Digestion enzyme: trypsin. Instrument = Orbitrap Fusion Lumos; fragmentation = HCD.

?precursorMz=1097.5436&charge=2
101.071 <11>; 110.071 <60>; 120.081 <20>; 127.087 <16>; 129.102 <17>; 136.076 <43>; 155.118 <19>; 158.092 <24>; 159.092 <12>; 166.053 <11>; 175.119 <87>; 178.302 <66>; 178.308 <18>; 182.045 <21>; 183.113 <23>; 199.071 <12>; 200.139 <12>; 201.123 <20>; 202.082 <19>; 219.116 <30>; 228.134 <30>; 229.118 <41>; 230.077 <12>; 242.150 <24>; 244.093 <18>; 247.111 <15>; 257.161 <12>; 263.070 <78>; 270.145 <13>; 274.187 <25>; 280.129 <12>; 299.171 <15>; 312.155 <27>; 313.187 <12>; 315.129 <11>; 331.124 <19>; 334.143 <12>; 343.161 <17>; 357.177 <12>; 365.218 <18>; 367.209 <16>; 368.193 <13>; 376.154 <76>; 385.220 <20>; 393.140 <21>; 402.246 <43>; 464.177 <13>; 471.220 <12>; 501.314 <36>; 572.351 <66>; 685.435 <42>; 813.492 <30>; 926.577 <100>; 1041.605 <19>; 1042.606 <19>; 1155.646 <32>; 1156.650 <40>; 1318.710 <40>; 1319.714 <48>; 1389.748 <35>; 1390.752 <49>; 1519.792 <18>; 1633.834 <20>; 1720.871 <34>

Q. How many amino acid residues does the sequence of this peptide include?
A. Residues: 19.

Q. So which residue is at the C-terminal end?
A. Arginine, symbol R.

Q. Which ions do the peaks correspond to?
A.
y(1) 175.119
y(2) 274.187
y(3) 402.246
y(4) 501.314
y(5) 572.351
y(6) 685.435
y(7) 813.492
y(8) 926.577
y(9) 1041.605
y(10) 1155.646
y(11) 1318.710
y(12) 1389.748
b(2) 229.118
b(3) 376.154
y(1)-NH3 158.092
y(2)-NH3 257.161
y(3)-NH3 385.220
b(3)-CH4SO 312.155
a(2) 201.123
int VQ-CO 200.139
int SN 202.082
int M[Oxidation]V-CO 219.116
int VQ 228.134
int ND 230.077
int LQ 242.150
int NE 244.093
int M[Oxidation]V 247.111
int DM[Oxidation] 263.070
int AVQ 299.171
int QIA 313.187
int NEA 315.129
int SNE 331.124
int M[Oxidation]VS 334.143
int NDL 343.161
int DLQ 357.177
int YND 393.140
int AYND 464.177
int NDLQ 471.220
Imm-Q 101.071
Imm-Y 136.076
y(9) M+1 1042.606
y(10) M+1 1156.650
y(11) M+1 1319.714
y(12) M+1 1390.752

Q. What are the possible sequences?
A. LDM[Oxidation]VSNEAYNDLQIAVQVR, probability 0.99

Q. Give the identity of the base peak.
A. m/z: 926.577 | Ion: y(8) | Description: the last 8 residues (LQIAVQVR), charge 1+

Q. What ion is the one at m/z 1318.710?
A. m/z 1318.710 is identified as y(11), representing the last 11 residues (YNDLQIAVQVR), charge 1+.

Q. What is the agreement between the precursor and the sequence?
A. Against the calculated m/z of 1097.5441, the error is -0.4 ppm.